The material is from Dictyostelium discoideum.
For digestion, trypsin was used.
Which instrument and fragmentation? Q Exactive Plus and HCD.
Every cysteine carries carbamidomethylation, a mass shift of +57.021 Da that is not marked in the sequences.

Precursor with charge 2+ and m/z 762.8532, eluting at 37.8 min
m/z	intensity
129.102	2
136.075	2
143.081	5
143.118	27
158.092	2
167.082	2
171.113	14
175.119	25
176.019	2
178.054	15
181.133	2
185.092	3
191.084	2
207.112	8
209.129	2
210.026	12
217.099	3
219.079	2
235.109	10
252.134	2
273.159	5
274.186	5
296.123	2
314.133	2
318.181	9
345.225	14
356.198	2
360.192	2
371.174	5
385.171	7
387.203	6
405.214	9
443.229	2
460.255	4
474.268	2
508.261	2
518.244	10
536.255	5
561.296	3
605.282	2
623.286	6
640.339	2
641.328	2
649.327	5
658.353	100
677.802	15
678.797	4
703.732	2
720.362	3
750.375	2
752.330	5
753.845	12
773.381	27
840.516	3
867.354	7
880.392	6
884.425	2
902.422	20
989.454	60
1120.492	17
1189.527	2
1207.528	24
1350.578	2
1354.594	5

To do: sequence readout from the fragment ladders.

Precursor m/z 762.8532 at 2+ works out to 1523.692 Da neutral mass.

Beginning at water plus a proton (19.018), read the y ions from the C-terminus:
y1 175.119: +156.101 = R
y2 274.186: +99.067 = V
y3 345.225: +71.039 = A
y4 474.268: +129.043 = E
y5 561.296: +87.028 = S
y6 658.353: +97.057 = P
y7 773.381: +115.028 = D
y8 902.422: +129.041 = E
y9 989.454: +87.032 = S
y10 1120.492: +131.038 = M
y11 1207.528: +87.036 = S
y12 1354.594: +147.066 = F
Final y -> MH+: 170.11 = a mass that would fit A + V, or G + L/I

b ladder as read from the N-terminus, with a proton (1.007) as the base:
b2 171.113: +170.106 = a mass that would fit A + V, or G + L/I
b3 318.181: +147.068 = F
b4 405.214: +87.033 = S
b5 536.255: +131.041 = M
b6 623.286: +87.031 = S
b7 752.330: +129.044 = E
b8 867.354: +115.024 = D
b 1350.578: +483.224 = an unresolved gap
How far from the last b ion to MH+ minus water? 156.11 = R

Combined: (170.106 Da)FSMSEDPSEAVR. These steps give only the mass of each gap.

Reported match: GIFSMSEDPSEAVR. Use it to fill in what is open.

170.106: GI, 170.106 by calculation
Calculated mass 1523.693 Da; observed 1523.692 Da.

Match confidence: 99%
Assigned peaks: y1 at 175.119, y2 at 274.186, y3 at 345.225, y4 at 474.268, y5 at 561.296, y6 at 658.353, y7 at 773.381, y8 at 902.422, y9 at 989.454, y10 at 1120.492, y11 at 1207.528, y12 at 1354.594, y12^2+ at 677.802, b2 at 171.113, b3 at 318.181, b4 at 405.214, b5 at 536.255, b6 at 623.286, b7 at 752.330, b8 at 867.354, b13 at 1350.578, y1-NH3 at 158.092, y6-H2O at 640.339, y6-NH3 at 641.328, y11-H2O at 1189.527, b4-H2O at 387.203, b5-H2O at 518.244, b6-H2O at 605.282, a2 at 143.118, a5 at 508.261, p-H2O^2+ at 753.845, PS-H2O internal at 167.082, PS internal at 185.092, SM-CO internal at 191.084, FS-CO internal at 207.112, FS-H2O internal at 217.099, SM internal at 219.079, FS internal at 235.109, PSE-H2O internal at 296.123, PSE internal at 314.133, PSEA internal at 385.171